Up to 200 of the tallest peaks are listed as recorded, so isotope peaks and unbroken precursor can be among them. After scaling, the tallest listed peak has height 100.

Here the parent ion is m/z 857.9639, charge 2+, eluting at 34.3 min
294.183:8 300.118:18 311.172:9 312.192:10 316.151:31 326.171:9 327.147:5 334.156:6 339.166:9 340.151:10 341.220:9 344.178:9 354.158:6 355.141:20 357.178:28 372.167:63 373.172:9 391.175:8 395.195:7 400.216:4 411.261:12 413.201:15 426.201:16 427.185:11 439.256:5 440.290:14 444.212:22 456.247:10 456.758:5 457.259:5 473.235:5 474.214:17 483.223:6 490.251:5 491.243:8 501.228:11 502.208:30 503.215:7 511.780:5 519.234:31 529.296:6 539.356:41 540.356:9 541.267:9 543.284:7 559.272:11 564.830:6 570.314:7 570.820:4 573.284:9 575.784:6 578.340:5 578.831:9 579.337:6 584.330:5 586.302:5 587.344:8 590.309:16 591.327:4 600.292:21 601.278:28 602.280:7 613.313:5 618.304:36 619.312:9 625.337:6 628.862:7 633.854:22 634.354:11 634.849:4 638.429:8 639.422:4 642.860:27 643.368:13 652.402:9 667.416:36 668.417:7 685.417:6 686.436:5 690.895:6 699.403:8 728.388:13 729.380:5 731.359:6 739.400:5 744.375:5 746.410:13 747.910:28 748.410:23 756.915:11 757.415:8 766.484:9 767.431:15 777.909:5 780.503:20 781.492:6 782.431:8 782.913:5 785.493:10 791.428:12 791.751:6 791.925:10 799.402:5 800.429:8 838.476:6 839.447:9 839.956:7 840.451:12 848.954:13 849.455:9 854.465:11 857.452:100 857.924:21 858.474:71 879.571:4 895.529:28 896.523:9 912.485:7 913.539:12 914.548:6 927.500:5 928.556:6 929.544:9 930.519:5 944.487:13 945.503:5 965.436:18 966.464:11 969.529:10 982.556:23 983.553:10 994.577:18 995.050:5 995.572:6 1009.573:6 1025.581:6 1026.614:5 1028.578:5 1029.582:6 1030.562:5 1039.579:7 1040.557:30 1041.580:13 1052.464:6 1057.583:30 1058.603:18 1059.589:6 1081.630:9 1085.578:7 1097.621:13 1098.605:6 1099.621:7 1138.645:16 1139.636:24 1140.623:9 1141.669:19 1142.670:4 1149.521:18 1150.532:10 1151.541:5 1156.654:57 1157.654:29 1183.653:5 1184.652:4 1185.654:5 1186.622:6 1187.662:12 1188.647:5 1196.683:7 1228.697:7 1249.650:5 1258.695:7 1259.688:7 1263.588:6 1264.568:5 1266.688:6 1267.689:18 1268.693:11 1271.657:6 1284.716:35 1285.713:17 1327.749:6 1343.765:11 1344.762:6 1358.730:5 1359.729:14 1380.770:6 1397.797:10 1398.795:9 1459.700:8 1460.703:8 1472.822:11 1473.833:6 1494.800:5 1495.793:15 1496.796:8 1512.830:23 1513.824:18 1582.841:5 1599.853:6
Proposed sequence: QGWFVKPTLVQLDSP
Confidence: 99%
Other candidates: nothing close
PTMs: none
Calculated monoisotopic mass: 1713.9090 Da
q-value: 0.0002
Observed mass: 1713.913 Da
Residues the ladder does not order: Q1-W3, P7-L9
Assignments:
ion	m/z
int(PTL-H2O)	294.183
y3-H2O	300.118
int(PTL)	312.192
int(LDS)	316.151
int(WF)	334.156
int(LVQ)	341.220
b3-H2O	354.158
b3-NH3	355.141
int(QLD)	357.178
b3	372.167
b3 M+1	373.172
int(GWF)	391.175
int(PTLV)	411.261
y4-H2O	413.201
int(KPTL)	440.290
int(QLDS)	444.212
int(VQLD)	456.247
a4	491.243
b4-H2O	501.228
b4-NH3	502.208
b4-NH3 M+1	503.215
b4	519.234
b9++	529.296
y5-H2O	541.267
y5	559.272
b10-NH3++	570.314
b10-NH3++ M+1	570.820
b10++	578.831
b10++ M+1	579.337
a5	590.309
b5-H2O	600.292
b5-NH3	601.278
b5-NH3 M+1	602.280
b5	618.304
b5 M+1	619.312
b11-H2O++	633.854
b11-H2O++ M+1	634.354
b11++	642.860
int(PTLVQL)	652.402
b12-NH3++	690.895
b12++	699.403
b6-H2O	728.388
b6-NH3	729.380
b6	746.410
b13-H2O++	747.910
b13-H2O++ M+1	748.410
b13++	756.915
b13++ M+1	757.415
b14-H2O++	791.428
b14-H2O++ M+1	791.925
b14++	800.429
parent-H2O++	848.954
parent-H2O++ M+1	849.455
y8-H2O	854.465
y9	969.529
b9-H2O	1039.579
b9-NH3	1040.557
b9	1057.583
y10	1097.621
b10-H2O	1138.645
b10-NH3	1139.636
b10	1156.654
b10 M+1	1157.654
y11	1196.683
b11-H2O	1266.688
b11-NH3	1267.689
b11-NH3 M+1	1268.693
b11	1284.716
b11 M+1	1285.713
y12	1343.765
y12 M+1	1344.762
b12-NH3	1380.770
b12	1397.797
b12 M+1	1398.795
b13-H2O	1494.800
b13-NH3	1495.793
b13-NH3 M+1	1496.796
b13	1512.830
b13 M+1	1513.824
b14-NH3	1582.841
b14	1599.853

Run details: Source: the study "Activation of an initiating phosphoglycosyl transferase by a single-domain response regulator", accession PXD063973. The sample comes from Myxococcus xanthus DK 1622. Experimental condition: strain: DK1622 background; material: cells. The protein sample was treated with trypsin for digestion. MS instrument: Orbitrap Exploris 480 | fragmentation: HCD.